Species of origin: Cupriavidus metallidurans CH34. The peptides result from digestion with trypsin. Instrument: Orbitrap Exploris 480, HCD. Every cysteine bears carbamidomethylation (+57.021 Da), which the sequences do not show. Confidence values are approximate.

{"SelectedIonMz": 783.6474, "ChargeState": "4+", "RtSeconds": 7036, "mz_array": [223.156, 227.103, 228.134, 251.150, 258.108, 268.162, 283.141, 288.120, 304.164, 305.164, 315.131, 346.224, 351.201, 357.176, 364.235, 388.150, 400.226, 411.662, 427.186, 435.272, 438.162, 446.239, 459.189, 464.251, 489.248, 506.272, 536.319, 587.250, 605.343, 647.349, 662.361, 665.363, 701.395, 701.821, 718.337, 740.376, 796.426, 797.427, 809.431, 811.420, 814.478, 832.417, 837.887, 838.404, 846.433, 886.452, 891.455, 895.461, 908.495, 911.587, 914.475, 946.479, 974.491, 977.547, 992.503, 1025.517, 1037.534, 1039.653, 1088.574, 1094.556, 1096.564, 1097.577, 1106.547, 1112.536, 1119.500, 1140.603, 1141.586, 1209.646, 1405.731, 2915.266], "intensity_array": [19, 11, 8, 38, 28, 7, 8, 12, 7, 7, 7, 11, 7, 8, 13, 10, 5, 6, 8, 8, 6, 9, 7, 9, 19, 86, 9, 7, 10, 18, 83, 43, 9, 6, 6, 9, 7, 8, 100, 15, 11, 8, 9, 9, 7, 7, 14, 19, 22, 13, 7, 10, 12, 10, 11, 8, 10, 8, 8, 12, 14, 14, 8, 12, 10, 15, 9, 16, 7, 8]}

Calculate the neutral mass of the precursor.
Neutral mass: 3130.560 Da; formula: (m/z − 1.00728) × 4.

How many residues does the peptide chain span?
Length: 29 residues.

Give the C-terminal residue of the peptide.
The residue is arginine (R).

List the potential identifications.
HLIATEPETIDGKPESAFTGEVFGVPSFR (prob. 0.99)

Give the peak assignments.
y(7) = 809.431, y(4) = 506.272, y(6) = 662.361, b(6) = 665.363, b(2) = 251.150, y(8) = 908.495, a(2) = 223.156, y(4)-NH3 = 489.248, b(17)++ = 895.461, b(6)-H2O = 647.349, b(8) = 891.455, b(3) = 364.235, b(9)-H2O = 974.491, b(21)++ = 1112.536, int ESA = 288.120, y(10) = 1094.556, int EP = 227.103, b(3)-H2O = 346.224, b(9) = 992.503, y(9) = 1037.534, y(5) = 605.343, b(5) = 536.319, b(4) = 435.272, b(17)-H2O++ = 886.452, y(2)-NH3 = 305.164, int VFG = 304.164, b(13) = 1405.731

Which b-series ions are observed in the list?
b2, b3, b4, b5, b6, b8, b9, b13, b17 and b21.

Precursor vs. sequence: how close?
The theoretical value, m/z 783.6476, yields a relative error of -0.2 ppm.

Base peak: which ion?
At m/z 809.431: y(7), corresponding to the last 7 residues (FGVPSFR), charge 1+.

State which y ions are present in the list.
y4, y5, y6, y7, y8, y9 and y10.